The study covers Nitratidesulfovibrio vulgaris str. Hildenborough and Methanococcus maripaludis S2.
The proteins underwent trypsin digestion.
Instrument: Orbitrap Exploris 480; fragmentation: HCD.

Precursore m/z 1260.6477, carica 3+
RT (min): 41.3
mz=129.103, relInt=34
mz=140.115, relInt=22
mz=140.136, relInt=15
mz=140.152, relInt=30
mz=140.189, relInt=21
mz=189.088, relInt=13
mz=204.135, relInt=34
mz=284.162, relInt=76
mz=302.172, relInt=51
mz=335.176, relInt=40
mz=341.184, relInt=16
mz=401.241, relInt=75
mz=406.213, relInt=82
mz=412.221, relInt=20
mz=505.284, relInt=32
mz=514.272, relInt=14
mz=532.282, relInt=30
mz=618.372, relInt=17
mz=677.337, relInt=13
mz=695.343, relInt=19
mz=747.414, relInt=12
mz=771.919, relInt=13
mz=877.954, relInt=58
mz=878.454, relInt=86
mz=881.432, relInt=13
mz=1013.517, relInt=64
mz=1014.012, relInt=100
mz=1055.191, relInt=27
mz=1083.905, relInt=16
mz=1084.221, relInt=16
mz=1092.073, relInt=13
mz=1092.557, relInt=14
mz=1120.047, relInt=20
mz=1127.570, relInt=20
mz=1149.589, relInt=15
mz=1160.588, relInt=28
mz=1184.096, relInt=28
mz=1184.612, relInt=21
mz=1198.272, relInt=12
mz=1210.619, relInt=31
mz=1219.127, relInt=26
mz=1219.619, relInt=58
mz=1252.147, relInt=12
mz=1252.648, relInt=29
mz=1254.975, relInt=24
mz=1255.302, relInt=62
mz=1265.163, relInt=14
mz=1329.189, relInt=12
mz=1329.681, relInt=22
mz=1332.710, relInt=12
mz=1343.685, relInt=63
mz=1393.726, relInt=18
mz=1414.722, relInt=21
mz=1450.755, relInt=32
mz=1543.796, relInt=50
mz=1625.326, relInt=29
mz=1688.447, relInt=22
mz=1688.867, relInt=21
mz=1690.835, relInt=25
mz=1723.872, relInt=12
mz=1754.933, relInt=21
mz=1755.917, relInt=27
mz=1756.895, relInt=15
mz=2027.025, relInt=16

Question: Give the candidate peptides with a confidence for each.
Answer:
* STIVMYWNKEAFKAAGLDPDKAPANWQELVAMGK (confidence 0.99)

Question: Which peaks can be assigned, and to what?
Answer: {"204.135": "y2", "335.176": "y3", "406.213": "y4", "505.284": "y5", "618.372": "y6", "747.414": "y7", "1343.685": "y12", "1414.722": "y13", "771.919": "y14²⁺", "877.954": "y16²⁺", "1329.189": "y25²⁺", "189.088": "b2", "302.172": "b3", "401.241": "b4", "532.282": "b5", "695.343": "b6", "881.432": "b7", "1013.517": "b18²⁺", "1219.127": "b22²⁺", "129.103": "y1-H2O", "284.162": "b3-H2O", "514.272": "b5-H2O", "677.337": "b6-H2O", "1723.872": "b15-NH3", "1210.619": "b22-NH3²⁺", "1254.975": "parent-NH3³⁺", "341.184": "internal-PDK", "412.221": "internal-PDKA", "878.454": "y16²⁺ M+1", "1014.012": "b18²⁺ M+1", "1219.619": "b22²⁺ M+1", "1255.302": "parent-NH3³⁺ M+1", "1329.681": "y25²⁺ M+1"}